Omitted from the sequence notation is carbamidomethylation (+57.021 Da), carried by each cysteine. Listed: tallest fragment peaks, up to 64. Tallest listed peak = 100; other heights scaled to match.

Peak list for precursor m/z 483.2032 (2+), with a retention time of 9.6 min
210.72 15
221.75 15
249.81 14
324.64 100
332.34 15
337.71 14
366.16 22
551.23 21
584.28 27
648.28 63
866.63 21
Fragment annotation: 324.64 (y5^2) | 366.16 (y6-18^2) | 551.23 (y4) | 584.28 (y5-64) | 648.28 (y5)
Top hit: ESTPNM[Oxidation]DR, strong, 90%
PTMs: oxidation on M6; Elemental formula: C36H60N12O17S; Theoretical neutral mass: 964.3920 Da; Explained intensity: 71%; Source protein: 4-hydroxy-tetrahydrodipicolinate synthase (dapA, O67216); Residues: 162-169; Organism: Aquifex aeolicus; Precursor neutral mass: 964.392 Da; Stretches of unproven order: E1-T3, N5-R8

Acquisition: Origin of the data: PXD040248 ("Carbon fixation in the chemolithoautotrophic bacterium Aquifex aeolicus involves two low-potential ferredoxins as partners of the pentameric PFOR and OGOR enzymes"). Derived from Aquifex aeolicus. Conditions of this sample: strain: VF5; material: cells; medium: SME mineral medium with thiosulfate under H2/CO2; time: late exponential phase; extract: total protein extract (5% SDS), S-Trap digestion. For digestion, trypsin was used. The instrument was Q Exactive, and the fragmentation method was HCD.